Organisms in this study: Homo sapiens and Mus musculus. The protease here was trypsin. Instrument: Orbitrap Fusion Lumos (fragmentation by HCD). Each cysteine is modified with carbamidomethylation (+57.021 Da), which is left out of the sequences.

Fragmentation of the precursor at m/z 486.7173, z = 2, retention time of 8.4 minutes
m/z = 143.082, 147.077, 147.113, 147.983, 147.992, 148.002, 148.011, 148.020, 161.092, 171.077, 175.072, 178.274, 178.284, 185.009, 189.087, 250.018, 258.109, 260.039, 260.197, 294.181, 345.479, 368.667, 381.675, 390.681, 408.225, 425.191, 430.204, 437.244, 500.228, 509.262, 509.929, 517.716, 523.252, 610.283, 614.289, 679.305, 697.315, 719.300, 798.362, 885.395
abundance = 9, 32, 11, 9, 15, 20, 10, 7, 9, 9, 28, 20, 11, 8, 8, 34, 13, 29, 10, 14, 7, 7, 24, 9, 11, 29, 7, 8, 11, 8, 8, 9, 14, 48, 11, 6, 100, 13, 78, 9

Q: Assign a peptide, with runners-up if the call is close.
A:
1. SSTSSDNFK | 0.99

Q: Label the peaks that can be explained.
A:
* 147.113 = y1 +K
* 294.181 = y2 +F
* 408.225 = y3 +N
* 523.252 = y4 +D
* 610.283 = y5 +S
* 697.315 = y6 +S
* 798.362 = y7 +T
* 885.395 = y8 +S
* 175.072 = b2 +SS
* 679.305 = y6-H2O
* 390.681 = y7-H2O++
* 258.109 = b3-H2O
* 147.077 = a2
* 161.092 = internal ST-CO
* 171.077 = internal ST-H2O
* 189.087 = internal ST